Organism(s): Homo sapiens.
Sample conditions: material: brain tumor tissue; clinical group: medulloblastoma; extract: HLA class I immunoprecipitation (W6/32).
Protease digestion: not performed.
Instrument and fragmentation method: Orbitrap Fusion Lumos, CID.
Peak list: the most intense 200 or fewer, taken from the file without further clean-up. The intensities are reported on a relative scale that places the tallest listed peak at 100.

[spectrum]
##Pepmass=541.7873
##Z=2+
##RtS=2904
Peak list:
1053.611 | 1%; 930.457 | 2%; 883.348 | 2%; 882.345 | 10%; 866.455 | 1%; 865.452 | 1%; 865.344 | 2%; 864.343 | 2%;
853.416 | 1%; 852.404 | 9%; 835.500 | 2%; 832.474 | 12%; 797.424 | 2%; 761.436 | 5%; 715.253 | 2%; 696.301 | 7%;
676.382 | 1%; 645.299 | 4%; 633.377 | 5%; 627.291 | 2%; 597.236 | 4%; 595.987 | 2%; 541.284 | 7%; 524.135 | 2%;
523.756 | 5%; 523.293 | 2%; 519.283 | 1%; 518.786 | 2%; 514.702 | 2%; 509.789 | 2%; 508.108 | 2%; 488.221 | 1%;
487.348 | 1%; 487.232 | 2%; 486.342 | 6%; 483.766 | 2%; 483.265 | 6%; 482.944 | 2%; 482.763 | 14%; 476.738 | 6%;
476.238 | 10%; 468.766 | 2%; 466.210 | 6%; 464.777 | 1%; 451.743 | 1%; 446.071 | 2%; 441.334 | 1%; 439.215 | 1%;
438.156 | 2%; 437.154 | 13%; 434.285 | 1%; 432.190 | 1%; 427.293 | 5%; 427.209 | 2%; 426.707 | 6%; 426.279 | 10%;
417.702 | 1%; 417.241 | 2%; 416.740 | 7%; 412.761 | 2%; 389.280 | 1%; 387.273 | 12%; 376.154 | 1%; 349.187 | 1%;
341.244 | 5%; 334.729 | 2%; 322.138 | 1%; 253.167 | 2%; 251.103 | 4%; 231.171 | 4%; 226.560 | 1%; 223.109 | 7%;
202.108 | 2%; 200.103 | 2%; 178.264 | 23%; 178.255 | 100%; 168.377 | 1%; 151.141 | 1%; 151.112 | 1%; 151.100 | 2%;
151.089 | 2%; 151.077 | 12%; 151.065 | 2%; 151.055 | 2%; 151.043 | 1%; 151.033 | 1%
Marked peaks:
387.273 y3
832.474 y7
476.238 b8^2
852.404 b7
223.109 a2
416.740 y7^2
696.301 b6
426.707 b7^2
486.342 y4
476.738 b8^2+i
633.377 y5
761.436 y6
251.103 b2
231.171 y2
597.236 b5
509.789 prec-CH4SO^2
417.241 y7^2+i
427.209 b7^2+i
432.190 b4-H2O
487.348 y4+i
322.138 b3
417.702 b7-H2O^2
Best match: SYAQM(+15.99)VRVL (confidence 99%)
Modifications: oxidation on M5; Error: +1.0 ppm; Bonds covered: 7 of 8; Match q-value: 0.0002; Precursor neutral mass: 1081.560 Da; Stretches of unproven order: S1-Y2